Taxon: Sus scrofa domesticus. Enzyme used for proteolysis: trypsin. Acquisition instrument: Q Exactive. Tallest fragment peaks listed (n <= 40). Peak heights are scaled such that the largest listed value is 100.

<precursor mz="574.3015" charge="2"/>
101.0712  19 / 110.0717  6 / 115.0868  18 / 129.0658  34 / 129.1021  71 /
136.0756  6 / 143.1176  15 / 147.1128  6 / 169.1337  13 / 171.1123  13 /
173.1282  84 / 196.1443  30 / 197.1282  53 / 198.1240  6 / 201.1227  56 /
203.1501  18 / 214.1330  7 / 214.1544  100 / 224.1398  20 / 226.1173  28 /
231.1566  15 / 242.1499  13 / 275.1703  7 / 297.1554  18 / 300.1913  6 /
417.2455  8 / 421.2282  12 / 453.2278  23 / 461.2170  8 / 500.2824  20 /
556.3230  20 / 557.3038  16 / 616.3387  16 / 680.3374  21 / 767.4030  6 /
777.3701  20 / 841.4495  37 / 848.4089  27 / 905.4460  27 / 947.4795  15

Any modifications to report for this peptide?
Modifications to report: none.

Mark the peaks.
147.1128 = y1, 275.1703 = y2, 417.2455 = y4, 777.3701 = y8, 848.4089 = y9, 947.4795 = y10, 201.1227 = b2, 300.1913 = b3, 129.1021 = y1-18, 173.1282 = a2, 101.0712 = imm(Q)

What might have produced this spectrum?
- TVVAGSSEAAQK (prob. 99%)

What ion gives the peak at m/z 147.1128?
m/z 147.1128 = y1; the last residue (K), charge 1+.

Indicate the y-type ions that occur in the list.
y1, y2, y4, y8, y9 and y10.

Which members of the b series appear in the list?
b2 and b3.

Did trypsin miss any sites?
No missed cleavages.